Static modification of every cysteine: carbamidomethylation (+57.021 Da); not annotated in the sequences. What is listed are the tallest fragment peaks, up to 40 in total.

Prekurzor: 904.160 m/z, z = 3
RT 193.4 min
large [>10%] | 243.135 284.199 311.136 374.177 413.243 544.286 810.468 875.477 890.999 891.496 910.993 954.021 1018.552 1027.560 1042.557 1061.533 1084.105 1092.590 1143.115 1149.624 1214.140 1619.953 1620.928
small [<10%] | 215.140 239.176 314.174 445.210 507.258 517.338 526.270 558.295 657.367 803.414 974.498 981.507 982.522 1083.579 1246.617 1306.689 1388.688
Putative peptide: VALEMLFTGEPISAQEALRHGLISK, 0.90
Modified residues: none; Elemental formula: C121H200N32O36S; Theoretical neutral mass: 2709.4524 Da; Cleavages seen: 7 of 24; Protein match: Enoyl-CoA hydratase domain-containing protein 3, mitochondrial (Echdc3, Q9D7J9); Location: 198-222
Explained peaks:
y19^2	1027.560
y18^2	954.021
y20^2	1084.105
y15^2	810.468
y21^2	1149.624
y22^2	1214.140
int. LE	243.135
b4	413.243
y15	1619.953
b3	284.199
b5	544.286
int. LEM	374.177
y19-H2O^2	1018.552
b5-H2O	526.270
int. ALE	314.174
y5	517.338
b6	657.367
int. LE-CO	215.140

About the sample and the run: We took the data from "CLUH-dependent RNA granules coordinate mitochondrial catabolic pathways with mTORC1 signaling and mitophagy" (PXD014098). Species of origin: Mus musculus. The sample: material: primary hepatocytes; genotype: liver-specific Cluh knockout. Digestion: trypsin. The spectra come from Q Exactive, and fragmentation was by HCD.